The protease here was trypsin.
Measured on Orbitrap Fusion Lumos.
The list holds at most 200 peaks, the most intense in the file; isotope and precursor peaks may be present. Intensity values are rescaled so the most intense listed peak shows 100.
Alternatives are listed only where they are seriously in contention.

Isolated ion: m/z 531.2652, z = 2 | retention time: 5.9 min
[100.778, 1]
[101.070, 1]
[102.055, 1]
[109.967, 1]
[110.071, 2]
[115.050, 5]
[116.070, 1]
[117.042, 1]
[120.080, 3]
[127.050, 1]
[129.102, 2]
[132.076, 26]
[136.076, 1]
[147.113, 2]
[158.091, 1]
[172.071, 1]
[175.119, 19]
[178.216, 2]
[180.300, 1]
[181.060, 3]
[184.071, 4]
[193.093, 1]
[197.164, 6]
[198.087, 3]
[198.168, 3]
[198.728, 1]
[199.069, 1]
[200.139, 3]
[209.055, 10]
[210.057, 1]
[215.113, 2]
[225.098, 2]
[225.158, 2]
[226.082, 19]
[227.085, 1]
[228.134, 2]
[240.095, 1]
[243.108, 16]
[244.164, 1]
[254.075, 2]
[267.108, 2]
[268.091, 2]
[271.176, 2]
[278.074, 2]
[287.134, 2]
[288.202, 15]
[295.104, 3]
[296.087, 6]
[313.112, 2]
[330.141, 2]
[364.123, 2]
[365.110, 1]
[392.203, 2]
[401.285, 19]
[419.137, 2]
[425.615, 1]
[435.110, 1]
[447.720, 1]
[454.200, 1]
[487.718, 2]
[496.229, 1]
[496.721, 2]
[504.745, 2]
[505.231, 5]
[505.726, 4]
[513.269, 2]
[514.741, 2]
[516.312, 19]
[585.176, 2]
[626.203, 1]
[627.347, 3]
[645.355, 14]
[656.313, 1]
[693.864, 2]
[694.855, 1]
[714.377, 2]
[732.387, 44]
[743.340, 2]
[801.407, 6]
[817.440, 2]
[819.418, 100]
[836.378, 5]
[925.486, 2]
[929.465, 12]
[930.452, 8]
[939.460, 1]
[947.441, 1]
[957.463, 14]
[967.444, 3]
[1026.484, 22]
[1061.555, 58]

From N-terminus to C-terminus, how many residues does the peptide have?
Length: 9 residues.

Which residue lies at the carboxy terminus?
That is arginine (R).

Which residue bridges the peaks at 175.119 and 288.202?
The distance between the peaks is 113.083, which fits the residue mass of leucine or isoleucine (L/I), 113.084.

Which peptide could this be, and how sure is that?
NQSSEDILR - confident, 99%

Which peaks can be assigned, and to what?
819.418 (y7), 732.387 (y6), 175.119 (y1), 516.312 (y4), 226.082 (b2-NH3), 401.285 (y3), 243.108 (b2), 288.202 (y2), 645.355 (y5), 929.465 (y8-H2O), 930.452 (y8-NH3), 801.407 (y7-H2O), 627.347 (y5-H2O), 313.112 (b3-NH3), 714.377 (y6-H2O), 419.137 (internal-SSED), 271.176 (y2-NH3), 330.141 (b3), 215.113 (a2), 225.098 (b2-H2O), 158.091 (y1-NH3), 227.085 (b2-NH3 M+1), 102.055 (imm. E), 101.070 (imm. Q)